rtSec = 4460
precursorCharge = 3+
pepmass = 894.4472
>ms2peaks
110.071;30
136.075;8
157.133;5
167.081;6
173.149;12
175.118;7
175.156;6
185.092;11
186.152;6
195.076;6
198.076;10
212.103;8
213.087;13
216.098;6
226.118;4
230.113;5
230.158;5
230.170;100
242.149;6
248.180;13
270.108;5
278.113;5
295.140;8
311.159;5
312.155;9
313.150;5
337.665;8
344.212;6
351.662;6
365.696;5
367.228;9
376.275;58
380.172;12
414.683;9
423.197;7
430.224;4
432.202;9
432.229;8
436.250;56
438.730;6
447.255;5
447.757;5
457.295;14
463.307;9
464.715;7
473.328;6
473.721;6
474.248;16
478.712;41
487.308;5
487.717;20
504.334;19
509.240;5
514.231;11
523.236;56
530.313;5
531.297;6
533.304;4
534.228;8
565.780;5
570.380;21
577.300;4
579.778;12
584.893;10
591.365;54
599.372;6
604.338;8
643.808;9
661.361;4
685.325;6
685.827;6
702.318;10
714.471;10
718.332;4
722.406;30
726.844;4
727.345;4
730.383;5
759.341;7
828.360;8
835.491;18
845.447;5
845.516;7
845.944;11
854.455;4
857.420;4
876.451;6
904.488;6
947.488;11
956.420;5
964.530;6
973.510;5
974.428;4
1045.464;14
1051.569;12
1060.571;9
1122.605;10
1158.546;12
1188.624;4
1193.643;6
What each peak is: 376.275 (y1) | 504.334 (y2) | 591.365 (y3) | 722.406 (y4) | 835.491 (y5) | 964.530 (y6) | 1051.569 (y7) | 1122.605 (y8) | 1193.643 (y9) | 854.455 (y14^2) | 367.228 (b1) | 534.228 (b2) | 702.318 (b4) | 351.662 (b4^2) | 759.341 (b5) | 380.172 (b5^2) | 974.428 (b7) | 487.717 (b7^2) | 1045.464 (b8) | 523.236 (b8^2) | 1158.546 (b9) | 579.778 (b9^2) | 643.808 (b10^2) | 487.308 (y2-NH3) | 845.447 (y14-H2O^2) | 845.944 (y14-NH3^2) | 436.250 (b2-H3PO4) | 533.304 (b3-H3PO4) | 604.338 (b4-H3PO4) | 661.361 (b5-H3PO4) | 828.360 (b6-H2O) | 414.683 (b6-H2O^2) | 876.451 (b7-H3PO4) | 956.420 (b7-H2O) | 438.730 (b7-H3PO4^2) | 478.712 (b7-H2O^2) | 947.488 (b8-H3PO4) | 474.248 (b8-H3PO4^2) | 514.231 (b8-H2O^2) | 1060.571 (b9-H3PO4) | 1188.624 (b10-H3PO4) | 685.325 (b11-H2O^2) | 212.103 (QT-H2O internal) | 216.098 (SQ internal) | 226.118 (PAG internal) | 230.113 (QT internal) | 242.149 (LQ internal) | 313.150 (PAGS internal) | 110.071 (immonium H) | 230.170 (tag ion) | 685.827 (b11-H2O^2 13C)
Candidate: [TMT6plex]-HS[Phospho]PAGSQALQTTAASELMSQK[TMT6plex]
Certainty: 0.99
Other candidates: none
Calculated mass: 2680.3297 Da; Matched intensity: 69%; Backbone bonds with an ion: 17 of 20; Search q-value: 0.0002; Observed mass: 2680.320 Da; Order not shown by the fragments: P3-A4, S6-Q7

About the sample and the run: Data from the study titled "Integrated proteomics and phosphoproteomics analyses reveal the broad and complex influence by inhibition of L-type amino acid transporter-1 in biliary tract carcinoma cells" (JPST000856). The sample material stems from Homo sapiens. Experimental condition: strain: HuCCT1; material: biliary tract cancer cells; extract: IMAC phosphopeptide enrichment. The sample was digested using trypsin. The mass spectrometer used for acquisition was Q Exactive.